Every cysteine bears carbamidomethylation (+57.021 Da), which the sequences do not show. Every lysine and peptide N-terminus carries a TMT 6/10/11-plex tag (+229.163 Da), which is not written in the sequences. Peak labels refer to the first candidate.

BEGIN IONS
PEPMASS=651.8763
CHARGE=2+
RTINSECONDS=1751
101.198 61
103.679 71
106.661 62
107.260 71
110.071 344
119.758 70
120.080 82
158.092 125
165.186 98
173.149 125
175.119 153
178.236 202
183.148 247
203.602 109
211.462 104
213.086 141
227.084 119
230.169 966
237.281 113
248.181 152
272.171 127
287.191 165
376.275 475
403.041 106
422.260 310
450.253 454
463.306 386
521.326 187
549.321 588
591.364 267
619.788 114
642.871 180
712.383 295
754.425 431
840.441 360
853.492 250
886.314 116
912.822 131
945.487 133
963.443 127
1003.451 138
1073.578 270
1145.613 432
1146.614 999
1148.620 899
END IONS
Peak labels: 230.169 (intact tag), 549.321 (b3), 376.275 (y1), 450.253 (b2), 754.425 (y4), 463.306 (y2), 840.441 (b5), 422.260 (a2), 712.383 (b4), 591.364 (y3), 853.492 (y5), 521.326 (a3), 642.871 (parent-H2O^2), 287.191 (b1)
Proposed peptide: GYVYQSK - secure
Theoretical neutral mass: 1301.7385 Da
Error: -0.4 ppm
Explained intensity: 47%
Source protein: Acyl-coenzyme A amino acid N-acyltransferase 2-like (MRPL50, A0ABI7WL16)
Protein positions: 62-68
Organism: Felis catus
Order not shown by the fragments: none

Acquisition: organism=Felis catus. Sample conditions: material: kidney medulla. The proteins underwent trypsin digestion. Data acquired on Orbitrap Fusion Lumos.